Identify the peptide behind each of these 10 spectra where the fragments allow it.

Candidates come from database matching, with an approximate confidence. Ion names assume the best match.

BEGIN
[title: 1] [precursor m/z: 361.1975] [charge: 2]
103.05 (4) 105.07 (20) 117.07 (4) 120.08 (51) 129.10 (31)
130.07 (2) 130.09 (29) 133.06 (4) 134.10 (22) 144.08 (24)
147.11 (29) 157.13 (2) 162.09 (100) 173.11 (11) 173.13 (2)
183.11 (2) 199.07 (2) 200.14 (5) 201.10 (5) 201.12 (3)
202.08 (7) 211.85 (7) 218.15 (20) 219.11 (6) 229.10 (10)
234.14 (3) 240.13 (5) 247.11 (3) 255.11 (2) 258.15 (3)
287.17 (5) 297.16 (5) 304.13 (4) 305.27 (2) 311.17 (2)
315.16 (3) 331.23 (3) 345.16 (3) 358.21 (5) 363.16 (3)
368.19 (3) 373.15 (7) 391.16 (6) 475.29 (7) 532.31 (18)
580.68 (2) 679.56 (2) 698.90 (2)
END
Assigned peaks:
162.09 → a(1)+
120.08 → imm(F)
129.10 → y(1)-H2O+
130.09 → y(1)-NH3+
147.11 → y(1)+
218.15 → y(2)+
532.31 → y(6)+
229.10 → b(2)-H2O+
373.15 → b(4)-H2O+
202.08 → internal GGS
475.29 → y(5)+
219.11 → a(2)+
391.16 → b(4)+
200.14 → y(2)-H2O+
304.13 → b(3)+
201.12 → y(2)-NH3+
331.23 → y(3)+
363.16 → a(4)+
247.11 → b(2)+
315.16 → internal GGSL
258.15 → y(6)-NH3++
Sequence: (ac)-FGGSLAK (fairly high)
Mass error: -0.3 ppm
Source protein: Acetyl-CoA acetyltransferase (phaA, P14611)
Neutral mass: 720.380 Da

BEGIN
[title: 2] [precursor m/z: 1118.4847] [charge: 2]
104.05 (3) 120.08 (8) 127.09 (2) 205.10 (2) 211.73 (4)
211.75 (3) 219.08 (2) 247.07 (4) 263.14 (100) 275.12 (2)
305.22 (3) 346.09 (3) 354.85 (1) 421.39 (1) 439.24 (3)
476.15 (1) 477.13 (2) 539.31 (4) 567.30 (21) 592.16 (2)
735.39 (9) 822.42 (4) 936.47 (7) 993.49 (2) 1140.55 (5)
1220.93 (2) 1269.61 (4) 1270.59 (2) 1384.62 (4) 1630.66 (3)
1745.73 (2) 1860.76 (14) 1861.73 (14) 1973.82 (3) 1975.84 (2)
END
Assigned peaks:
263.14 → y(2)+
567.30 → b(4)+
1860.76 → b(16)+
735.39 → b(6)+
120.08 → imm(F)
936.47 → b(8)+
1140.55 → b(10)+
1384.62 → b(12)+
539.31 → a(4)+
822.42 → b(7)+
1269.61 → b(11)+
247.07 → internal DM
1973.82 → b(17)+
346.09 → internal DDD
104.05 → imm(M)
439.24 → b(3)+
1630.66 → b(14)+
219.08 → internal DM-CO
1745.73 → b(15)+
993.49 → b(9)+
205.10 → internal GF
477.13 → internal DMDD
Sequence: (cam)-RPQQPASNGFEDMDDDIPF (medium)
Neutral mass: 2234.955 Da

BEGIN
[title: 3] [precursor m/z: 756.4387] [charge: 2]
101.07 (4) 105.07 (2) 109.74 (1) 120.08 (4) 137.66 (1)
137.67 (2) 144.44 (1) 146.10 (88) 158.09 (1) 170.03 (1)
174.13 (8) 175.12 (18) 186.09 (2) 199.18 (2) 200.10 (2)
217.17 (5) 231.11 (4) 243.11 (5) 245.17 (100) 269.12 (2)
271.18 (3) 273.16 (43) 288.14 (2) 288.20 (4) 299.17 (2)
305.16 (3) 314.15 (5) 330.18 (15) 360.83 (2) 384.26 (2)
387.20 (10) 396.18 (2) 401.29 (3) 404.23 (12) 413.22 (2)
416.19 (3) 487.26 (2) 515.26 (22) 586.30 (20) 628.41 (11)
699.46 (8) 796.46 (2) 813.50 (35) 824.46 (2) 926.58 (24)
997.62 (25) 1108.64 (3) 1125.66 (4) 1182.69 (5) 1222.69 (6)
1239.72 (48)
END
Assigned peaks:
245.17 → a(2)+
1239.72 → y(13)+
273.16 → b(2)+
813.50 → y(8)+
997.62 → y(10)+
926.58 → y(9)+
515.26 → b(5)+
586.30 → b(6)+
175.12 → y(1)+
330.18 → b(3)+
628.41 → y(6)+
387.20 → b(4)+
699.46 → y(7)+
1222.69 → y(13)-NH3+
243.11 → internal GGQ
314.15 → internal GGQA
1182.69 → y(12)+
288.20 → y(2)+
101.07 → imm(Q)
120.08 → imm(F)
401.29 → y(3)+
1108.64 → y(11)-NH3+
271.18 → y(2)-NH3+
487.26 → a(5)+
200.10 → internal QA
186.09 → internal GQ
796.46 → y(8)-NH3+
384.26 → y(3)-NH3+
299.17 → internal AIN
158.09 → y(1)-NH3+
Sequence: (+26)-VFGGQAINAGGIIIR (fairly high)
Mass error: +0.6 ppm
Source protein: Large ribosomal subunit protein bL27 (rpmA, Q0K6P5)
Neutral mass: 1510.863 Da

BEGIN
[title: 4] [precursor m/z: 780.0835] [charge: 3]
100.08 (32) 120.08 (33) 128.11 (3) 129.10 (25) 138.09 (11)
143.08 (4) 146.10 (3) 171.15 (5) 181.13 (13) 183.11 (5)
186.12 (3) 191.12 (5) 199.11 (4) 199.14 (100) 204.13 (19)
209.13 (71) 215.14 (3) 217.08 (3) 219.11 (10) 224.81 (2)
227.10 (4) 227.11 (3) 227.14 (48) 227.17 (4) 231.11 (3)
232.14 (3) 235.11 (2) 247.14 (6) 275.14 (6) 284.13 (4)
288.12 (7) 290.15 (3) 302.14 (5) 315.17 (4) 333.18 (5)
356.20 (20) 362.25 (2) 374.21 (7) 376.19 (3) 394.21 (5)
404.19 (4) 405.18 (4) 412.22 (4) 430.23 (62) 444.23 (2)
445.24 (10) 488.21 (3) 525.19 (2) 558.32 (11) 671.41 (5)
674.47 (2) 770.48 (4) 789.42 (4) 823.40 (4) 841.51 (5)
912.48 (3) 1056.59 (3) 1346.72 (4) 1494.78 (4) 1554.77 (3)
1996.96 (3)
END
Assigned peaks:
199.14 → a(2)+
209.13 → b(2)-H2O+
430.23 → y(4)+
227.14 → b(2)+
120.08 → imm(F)
129.10 → y(1)-H2O+
356.20 → b(3)-H2O+
204.13 → y(2)+
558.32 → y(5)+
445.24 → b(4)+
219.11 → internal FA
374.21 → b(3)+
288.12 → internal ADT
671.41 → y(6)+
841.51 → y(8)+
333.18 → y(3)+
191.12 → internal FA-CO
227.10 → internal PE
412.22 → y(4)-H2O+
1346.72 → y(12)+
770.48 → y(7)+
284.13 → internal PEG
315.17 → y(3)-H2O+
405.18 → internal FAAD
143.08 → internal AA
217.08 → internal DT
186.12 → y(2)-H2O+
290.15 → internal FAA
215.14 → internal TL
Sequence: (+26)-VTFAADTLFDFDKAVLKPEGK (fairly high)
Mass error: +1.3 ppm
Source protein: OmpA family protein (H16_A0788, Q0KDI6)
Neutral mass: 2337.229 Da

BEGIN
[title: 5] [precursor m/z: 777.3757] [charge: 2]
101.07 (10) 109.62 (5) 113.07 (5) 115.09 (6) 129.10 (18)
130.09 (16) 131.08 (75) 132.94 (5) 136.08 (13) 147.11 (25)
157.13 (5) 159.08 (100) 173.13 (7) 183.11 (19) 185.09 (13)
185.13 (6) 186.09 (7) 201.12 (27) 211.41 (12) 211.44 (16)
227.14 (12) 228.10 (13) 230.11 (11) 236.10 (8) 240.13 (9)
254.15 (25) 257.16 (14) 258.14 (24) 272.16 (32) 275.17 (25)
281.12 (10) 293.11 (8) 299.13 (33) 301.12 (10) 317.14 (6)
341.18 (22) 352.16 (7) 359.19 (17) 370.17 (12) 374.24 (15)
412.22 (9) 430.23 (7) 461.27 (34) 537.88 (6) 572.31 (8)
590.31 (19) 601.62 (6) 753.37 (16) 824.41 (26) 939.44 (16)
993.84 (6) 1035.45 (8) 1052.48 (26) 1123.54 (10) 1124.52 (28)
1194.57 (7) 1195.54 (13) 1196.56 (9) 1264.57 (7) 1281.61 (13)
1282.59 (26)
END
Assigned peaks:
159.08 → b(2)+
131.08 → a(2)+
461.27 → y(4)+
272.16 → b(3)+
1124.52 → y(10)+
201.12 → internal IS
1282.59 → y(12)+
824.41 → y(7)+
275.17 → y(2)+
147.11 → y(1)+
254.15 → b(3)-H2O+
258.14 → y(2)-NH3+
341.18 → b(4)-H2O+
183.11 → internal IS-H2O
590.31 → y(5)+
129.10 → y(1)-H2O+
359.19 → b(4)+
939.44 → y(8)+
753.37 → y(6)+
130.09 → y(1)-NH3+
374.24 → y(3)+
257.16 → y(2)-H2O+
136.08 → imm(Y)
1195.54 → y(11)+
230.11 → internal SAA
301.12 → internal ANN(deam)
101.07 → imm(Q)
412.22 → b(5)-H2O+
293.11 → internal YE
572.31 → y(5)-H2O+
430.23 → b(5)+
1264.57 → y(12)-H2O+
173.13 → internal IS-CO
186.09 → internal AN
185.13 → internal AI
157.13 → internal AI-CO
Sequence: SAISAANN(deam)AYESVQK (fairly high)
Mass error: -0.0 ppm
Source protein: Phasin (phaP1, Q0KBV4)
Neutral mass: 1552.737 Da

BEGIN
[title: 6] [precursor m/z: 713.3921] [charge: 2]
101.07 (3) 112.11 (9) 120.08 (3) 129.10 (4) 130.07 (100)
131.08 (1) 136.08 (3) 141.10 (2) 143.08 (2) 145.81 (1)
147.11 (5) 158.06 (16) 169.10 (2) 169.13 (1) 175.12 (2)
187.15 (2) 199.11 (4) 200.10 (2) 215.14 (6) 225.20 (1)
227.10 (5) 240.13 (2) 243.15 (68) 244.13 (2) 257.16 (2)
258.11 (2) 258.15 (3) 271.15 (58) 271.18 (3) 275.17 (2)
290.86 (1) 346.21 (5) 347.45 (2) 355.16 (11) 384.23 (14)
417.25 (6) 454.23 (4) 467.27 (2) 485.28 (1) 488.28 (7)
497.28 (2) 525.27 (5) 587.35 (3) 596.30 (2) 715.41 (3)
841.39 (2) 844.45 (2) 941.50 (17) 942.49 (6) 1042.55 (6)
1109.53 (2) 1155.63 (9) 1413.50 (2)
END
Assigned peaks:
130.07 → a(1)+
243.15 → a(2)+
271.15 → b(2)+
941.50 → y(9)+
158.06 → b(1)+
384.23 → b(3)+
355.16 → internal PEQ
1155.63 → y(11)+
488.28 → y(5)+
417.25 → y(4)+
1042.55 → y(10)+
215.14 → internal LT
227.10 → internal PE
346.21 → y(3)+
147.11 → y(1)+
525.27 → internal PEQVA
199.11 → internal TP
129.10 → y(1)-H2O+
454.23 → internal PEQV
101.07 → imm(Q)
258.15 → y(2)-NH3+
587.35 → y(6)+
715.41 → y(7)+
596.30 → internal PEQVAA
275.17 → y(2)+
143.08 → internal AA
187.15 → internal LT-CO
467.27 → b(4)-H2O+
200.10 → internal AQ
257.16 → y(2)-H2O+
844.45 → y(8)+
485.28 → b(4)+
Sequence: (+26)-MILTPEQVAAAQK (fairly high)
Mass error: -0.1 ppm
Source protein: Phasin (phaP1, Q0KBV4)
Neutral mass: 1424.770 Da

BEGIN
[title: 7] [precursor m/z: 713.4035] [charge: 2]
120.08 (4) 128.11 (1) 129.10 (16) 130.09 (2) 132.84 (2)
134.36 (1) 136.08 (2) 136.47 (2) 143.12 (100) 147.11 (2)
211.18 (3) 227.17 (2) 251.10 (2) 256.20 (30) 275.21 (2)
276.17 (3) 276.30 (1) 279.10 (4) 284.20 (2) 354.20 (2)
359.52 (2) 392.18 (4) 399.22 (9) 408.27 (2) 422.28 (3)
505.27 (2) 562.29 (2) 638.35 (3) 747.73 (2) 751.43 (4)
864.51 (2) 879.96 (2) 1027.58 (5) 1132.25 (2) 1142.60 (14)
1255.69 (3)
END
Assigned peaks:
143.12 → a(1)+
256.20 → a(2)+
129.10 → y(1)-H2O+
1142.60 → y(9)+
399.22 → b(3)+
1027.58 → y(8)+
392.18 → internal IDY
751.43 → y(6)+
120.08 → imm(F)
279.10 → internal DY
422.28 → y(3)+
276.17 → internal FK
1255.69 → y(10)+
638.35 → y(5)+
284.20 → b(2)+
147.11 → y(1)+
136.08 → imm(Y)
562.29 → b(4)+
275.21 → y(2)+
130.09 → y(1)-NH3+
864.51 → y(7)+
505.27 → internal IDYI
251.10 → internal DY-CO
227.17 → internal II
Sequence: (cam)-IIDYIISEFKK (fairly high)
Mass error: +0.7 ppm
Source protein: Chaperone protein DnaK (dnaK, Q0K757)
Neutral mass: 1424.792 Da

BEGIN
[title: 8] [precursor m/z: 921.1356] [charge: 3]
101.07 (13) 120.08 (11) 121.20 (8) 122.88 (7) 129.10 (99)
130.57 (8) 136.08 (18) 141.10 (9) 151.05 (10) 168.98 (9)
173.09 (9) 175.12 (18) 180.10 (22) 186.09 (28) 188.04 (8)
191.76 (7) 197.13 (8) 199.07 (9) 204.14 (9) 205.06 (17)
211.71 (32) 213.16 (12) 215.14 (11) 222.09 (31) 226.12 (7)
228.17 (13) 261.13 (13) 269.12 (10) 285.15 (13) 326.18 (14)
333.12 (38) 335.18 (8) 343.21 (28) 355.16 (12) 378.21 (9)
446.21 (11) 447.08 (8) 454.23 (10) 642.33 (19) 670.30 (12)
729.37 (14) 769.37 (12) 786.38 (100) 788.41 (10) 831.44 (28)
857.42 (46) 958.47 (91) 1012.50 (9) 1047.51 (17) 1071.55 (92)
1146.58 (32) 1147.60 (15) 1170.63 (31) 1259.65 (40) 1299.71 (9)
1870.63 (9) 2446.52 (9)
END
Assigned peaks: none
Sequence: none found
Neutral mass: 2760.385 Da

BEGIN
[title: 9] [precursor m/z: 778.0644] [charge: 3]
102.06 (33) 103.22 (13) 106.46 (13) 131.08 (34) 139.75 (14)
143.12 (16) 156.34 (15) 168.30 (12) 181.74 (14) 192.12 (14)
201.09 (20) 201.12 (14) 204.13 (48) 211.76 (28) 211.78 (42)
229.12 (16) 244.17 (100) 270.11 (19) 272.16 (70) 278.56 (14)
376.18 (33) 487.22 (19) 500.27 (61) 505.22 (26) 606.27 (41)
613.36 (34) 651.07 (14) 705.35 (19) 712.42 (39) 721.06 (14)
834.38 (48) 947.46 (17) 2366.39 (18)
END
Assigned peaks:
244.17 → a(2)+
272.16 → b(2)+
500.27 → b(4)+
204.13 → y(2)+
834.38 → y(8)+
606.27 → y(6)+
712.42 → b(6)+
613.36 → b(5)+
131.08 → a(1)+
376.18 → y(4)+
102.06 → imm(E)
505.22 → y(5)+
201.09 → internal AE
705.35 → y(7)+
487.22 → y(5)-H2O+
947.46 → y(9)+
229.12 → internal ID
201.12 → internal IS
Sequence: (cam)-TLIDLVAESGISELEVTEGDGK (medium)
Neutral mass: 2331.171 Da

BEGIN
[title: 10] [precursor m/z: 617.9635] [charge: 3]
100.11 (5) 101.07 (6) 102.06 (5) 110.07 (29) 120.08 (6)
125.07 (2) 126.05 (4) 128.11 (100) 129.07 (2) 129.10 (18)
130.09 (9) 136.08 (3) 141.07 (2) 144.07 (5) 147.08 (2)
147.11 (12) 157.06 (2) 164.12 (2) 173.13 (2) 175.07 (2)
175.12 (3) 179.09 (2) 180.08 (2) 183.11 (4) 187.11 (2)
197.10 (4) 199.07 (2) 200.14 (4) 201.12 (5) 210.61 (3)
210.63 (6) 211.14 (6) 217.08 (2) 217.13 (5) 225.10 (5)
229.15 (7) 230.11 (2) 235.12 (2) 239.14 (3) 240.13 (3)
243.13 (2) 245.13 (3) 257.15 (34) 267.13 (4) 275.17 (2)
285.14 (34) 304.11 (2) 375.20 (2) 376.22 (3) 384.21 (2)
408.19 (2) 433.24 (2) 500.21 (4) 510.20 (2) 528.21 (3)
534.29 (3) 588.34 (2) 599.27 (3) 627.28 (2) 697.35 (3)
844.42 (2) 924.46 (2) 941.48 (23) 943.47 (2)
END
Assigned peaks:
128.11 → a(1)+
257.15 → a(2)+
285.14 → b(2)+
110.07 → imm(H)
941.48 → y(8)+
129.10 → y(1)-H2O+
147.11 → y(1)+
130.09 → y(1)-NH3+
120.08 → imm(F)
101.07 → imm(Q)
225.10 → internal SH
217.13 → internal PF-CO
102.06 → imm(E)
267.13 → b(2)-H2O+
197.10 → internal SH-CO
697.35 → y(6)+
534.29 → y(5)+
376.22 → y(3)+
245.13 → internal PF
136.08 → imm(Y)
275.17 → y(2)+
844.42 → y(7)+
384.21 → b(3)+
433.24 → y(4)+
217.08 → internal SE
175.07 → internal SS
157.06 → internal SS-H2O
187.11 → internal VS
230.11 → internal TQ
199.07 → internal SE-H2O
147.08 → internal SS-CO
408.19 → internal PFY
304.11 → internal SSE
235.12 → internal HP
Sequence: (ac)-IEVSSESHPFYTGTQK (fairly high)
Mass error: +0.0 ppm
Source protein: Large ribosomal subunit protein bL31B (rpmE2, Q0K929)
Neutral mass: 1850.869 Da

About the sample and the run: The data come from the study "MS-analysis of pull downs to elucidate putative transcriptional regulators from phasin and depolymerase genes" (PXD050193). Sampled organism(s): Cupriavidus necator H16. Digestion enzyme: trypsin. The measurements were made on Q Exactive HF. Charge deconvolution was applied to those fragments whose charge was readable.